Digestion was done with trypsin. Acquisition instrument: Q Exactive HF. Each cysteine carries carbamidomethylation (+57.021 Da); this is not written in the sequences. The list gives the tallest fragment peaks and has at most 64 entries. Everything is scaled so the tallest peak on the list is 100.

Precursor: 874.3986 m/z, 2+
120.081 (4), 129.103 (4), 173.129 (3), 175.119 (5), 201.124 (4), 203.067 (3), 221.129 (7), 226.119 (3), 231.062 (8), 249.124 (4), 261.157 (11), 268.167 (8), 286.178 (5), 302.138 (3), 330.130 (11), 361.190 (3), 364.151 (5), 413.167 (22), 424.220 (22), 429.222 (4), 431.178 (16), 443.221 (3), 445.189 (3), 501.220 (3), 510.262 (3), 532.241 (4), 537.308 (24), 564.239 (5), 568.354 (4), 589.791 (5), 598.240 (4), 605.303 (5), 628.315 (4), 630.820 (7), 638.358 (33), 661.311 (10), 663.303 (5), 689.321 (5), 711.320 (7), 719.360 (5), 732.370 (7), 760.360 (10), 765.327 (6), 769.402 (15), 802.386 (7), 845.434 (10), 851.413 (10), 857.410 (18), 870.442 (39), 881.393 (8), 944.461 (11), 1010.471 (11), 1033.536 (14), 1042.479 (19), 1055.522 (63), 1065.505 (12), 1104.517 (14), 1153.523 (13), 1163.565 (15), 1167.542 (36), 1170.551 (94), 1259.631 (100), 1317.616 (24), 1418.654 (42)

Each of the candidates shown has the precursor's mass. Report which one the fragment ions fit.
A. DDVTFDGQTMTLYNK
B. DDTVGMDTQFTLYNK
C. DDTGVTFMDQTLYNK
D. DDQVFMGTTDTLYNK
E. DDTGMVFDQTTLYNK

The peptide is DDVTFDGQTMTLYNK (A). Matched b and y ions by option: 12 for A, 7 for B, 5 for C, 5 for D and 5 for E.

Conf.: high
Fragment ions: 261.157 [y2]; 424.220 [y3]; 537.308 [y4]; 638.358 [y5]; 870.442 [y7]; 1055.522 [y9]; 1170.551 [y10]; 1317.616 [y11]; 1418.654 [y12]; 231.062 [b2]; 330.130 [b3]; 431.178 [b4]; 129.103 [y1-H2O]; 1153.523 [y10-NH3]; 413.167 [b4-H2O]; 203.067 [a2]; 302.138 [a3]; 173.129 [internal VT-CO]; 201.124 [internal VT]; 221.129 [internal TF-CO]; 249.124 [internal TF]; 364.151 [internal TFD]; 120.081 [F immonium]